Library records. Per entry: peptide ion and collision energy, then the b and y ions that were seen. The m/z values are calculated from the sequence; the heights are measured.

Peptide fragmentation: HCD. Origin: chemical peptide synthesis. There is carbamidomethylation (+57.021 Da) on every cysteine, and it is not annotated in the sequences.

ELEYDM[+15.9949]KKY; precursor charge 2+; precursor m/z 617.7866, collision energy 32
mz 182.081 intens 999 (y1), mz 243.134 intens 949 (b2), mz 293.157 intens 90 (y4++), mz 310.176 intens 649 (y2), mz 372.177 intens 260 (b3), mz 432.202 intens 440 (y6++), mz 438.271 intens 340 (y3), mz 496.723 intens 320 (y7++),
mz 527.250 intens 749 (b8++), mz 553.265 intens 539 (y8++), mz 585.307 intens 589 (y4), mz 700.333 intens 789 (y5), mz 863.397 intens 979 (y6), mz 992.439 intens 939 (y7)

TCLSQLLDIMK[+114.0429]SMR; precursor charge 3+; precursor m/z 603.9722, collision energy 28
mz 175.119 intens 130 (y1), mz 262.086 intens 809 (b2), mz 306.159 intens 120 (y2), mz 375.170 intens 180 (b3), mz 383.689 intens 240 (y5++), mz 393.191 intens 400 (y3), mz 440.231 intens 210 (y6++), mz 497.744 intens 150 (y7++),
mz 554.286 intens 130 (y8++), mz 590.260 intens 250 (b5), mz 610.828 intens 170 (y9++), mz 635.329 intens 599 (y4), mz 674.857 intens 90 (y10++), mz 703.344 intens 450 (b6), mz 718.373 intens 350 (y11++), mz 766.370 intens 849 (y5),
mz 774.915 intens 619 (y12++), mz 854.931 intens 110 (y13++), mz 879.454 intens 340 (y6), mz 931.455 intens 300 (b8), mz 994.481 intens 999 (y7), mz 1044.539 intens 80 (b9), mz 1107.565 intens 360 (y8), mz 1220.649 intens 170 (y9)

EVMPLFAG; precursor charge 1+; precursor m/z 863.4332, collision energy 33
mz 147.076 intens 30 (y2), mz 229.118 intens 500 (b2), mz 294.145 intens 450 (y3), mz 360.159 intens 190 (b3), mz 407.229 intens 50 (y4), mz 457.212 intens 110 (b4), mz 504.282 intens 999 (y5), mz 570.296 intens 110 (b5),
mz 635.322 intens 160 (y6), mz 717.364 intens 60 (b6)

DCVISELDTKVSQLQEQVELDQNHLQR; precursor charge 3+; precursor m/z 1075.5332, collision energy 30
mz 175.119 intens 219 (y1), mz 276.065 intens 937 (b2), mz 303.178 intens 187 (y2), mz 375.133 intens 999 (b3), mz 416.262 intens 125 (y3), mz 455.728 intens 31 (y7++), mz 488.217 intens 312 (b4), mz 512.270 intens 62 (y8++),
mz 553.320 intens 62 (y4), mz 575.249 intens 62 (b5), mz 576.791 intens 31 (y9++), mz 626.326 intens 31 (y10++), mz 667.363 intens 187 (y5), mz 704.292 intens 31 (b6), mz 754.876 intens 62 (y12++), mz 795.422 intens 343 (y6),
mz 817.376 intens 94 (b7), mz 818.906 intens 31 (y13++), mz 875.448 intens 62 (y14++), mz 910.449 intens 406 (y7), mz 939.477 intens 62 (y15++), mz 982.993 intens 94 (y16++), mz 1023.533 intens 343 (y8), mz 1032.527 intens 125 (y17++),
mz 1096.575 intens 125 (y18++), mz 1147.098 intens 250 (y19++), mz 1152.576 intens 593 (y9), mz 1204.612 intens 250 (y20++), mz 1215.589 intens 125 (b21++), mz 1251.644 intens 281 (y10), mz 1260.614 intens 125 (b11), mz 1261.154 intens 156 (y21++),
mz 1325.675 intens 219 (y22++), mz 1369.191 intens 624 (y23++), mz 1379.703 intens 156 (y11), mz 1425.733 intens 343 (y24++), mz 1508.745 intens 156 (y12), mz 1588.789 intens 31 (b14)

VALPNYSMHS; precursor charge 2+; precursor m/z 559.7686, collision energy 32
mz 106.050 intens 100 (y1), mz 171.113 intens 639 (b2), mz 243.109 intens 220 (y2), mz 284.197 intens 60 (b3), mz 374.149 intens 60 (y3), mz 418.174 intens 689 (y7++), mz 461.181 intens 130 (y4), mz 474.716 intens 100 (y8++),
mz 624.245 intens 170 (y5), mz 738.288 intens 210 (y6), mz 835.340 intens 999 (y7), mz 948.424 intens 110 (y8), mz 1019.461 intens 70 (y9)

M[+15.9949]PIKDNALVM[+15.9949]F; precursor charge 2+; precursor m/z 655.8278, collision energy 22
mz 166.086 intens 40 (y1), mz 245.095 intens 40 (b2), mz 313.122 intens 999 (y2), mz 358.180 intens 60 (b3), mz 412.190 intens 260 (y3), mz 450.236 intens 80 (b8++), mz 486.274 intens 30 (b4), mz 499.771 intens 240 (b9++),
mz 525.274 intens 40 (y4), mz 573.288 intens 689 (b10++), mz 582.310 intens 30 (y10++), mz 596.311 intens 10 (y5), mz 601.301 intens 30 (b5), mz 715.344 intens 20 (b6), mz 786.381 intens 60 (b7), mz 899.466 intens 200 (b8),
mz 953.476 intens 40 (y8), mz 998.534 intens 430 (b9), mz 1066.560 intens 20 (y9), mz 1163.613 intens 10 (y10)

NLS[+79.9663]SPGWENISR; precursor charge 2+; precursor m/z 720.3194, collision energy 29
mz 175.119 intens 150 (y1), mz 228.134 intens 420 (b2), mz 262.151 intens 160 (y2), mz 375.235 intens 50 (y3), mz 395.133 intens 90 (b3), mz 479.741 intens 330 (y8++), mz 489.278 intens 150 (y4), mz 523.257 intens 190 (y9++),
mz 618.321 intens 240 (y5), mz 804.400 intens 90 (y6), mz 861.421 intens 210 (y7), mz 958.474 intens 999 (y8), mz 1045.506 intens 529 (y9), mz 1212.505 intens 210 (y10)

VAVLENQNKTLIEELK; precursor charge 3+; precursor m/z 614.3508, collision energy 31
mz 147.113 intens 260 (y1), mz 171.113 intens 999 (b2), mz 260.197 intens 290 (y2), mz 270.181 intens 330 (b3), mz 372.729 intens 30 (y6++), mz 383.265 intens 50 (b4), mz 389.239 intens 150 (y3), mz 512.308 intens 60 (b5),
mz 518.282 intens 490 (y4), mz 544.322 intens 70 (y9++), mz 605.843 intens 70 (b11++), mz 631.366 intens 470 (y5), mz 665.372 intens 110 (y11++), mz 729.894 intens 290 (y12++), mz 744.450 intens 420 (y6), mz 786.436 intens 759 (y13++),
mz 835.970 intens 609 (y14++), mz 845.498 intens 609 (y7), mz 871.488 intens 400 (y15++), mz 1087.636 intens 150 (y9), mz 1329.737 intens 90 (y11), mz 1458.780 intens 60 (y12)

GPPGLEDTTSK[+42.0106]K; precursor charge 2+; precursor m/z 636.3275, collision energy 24
mz 147.113 intens 40 (y1), mz 155.081 intens 390 (b2), mz 252.134 intens 50 (b3), mz 309.156 intens 60 (b4), mz 317.218 intens 20 (y2), mz 404.250 intens 40 (y3), mz 422.240 intens 130 (b5), mz 505.298 intens 20 (y4),
mz 551.282 intens 50 (b6), mz 559.290 intens 300 (y10++), mz 606.346 intens 50 (y5), mz 607.817 intens 130 (y11++), mz 721.373 intens 100 (y6), mz 850.415 intens 220 (y7), mz 963.499 intens 60 (y8), mz 1020.521 intens 160 (y9),
mz 1117.573 intens 999 (y10), mz 1125.542 intens 20 (b11)

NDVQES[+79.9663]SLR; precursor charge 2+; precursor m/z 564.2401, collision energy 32
mz 175.119 intens 150 (y1), mz 230.077 intens 999 (b2), mz 288.203 intens 50 (y2), mz 329.146 intens 460 (b3), mz 375.235 intens 100 (y3), mz 400.171 intens 80 (y6++), mz 542.233 intens 150 (y4), mz 671.276 intens 90 (y5),
mz 799.335 intens 50 (y6), mz 898.403 intens 190 (y7), mz 1013.430 intens 50 (y8)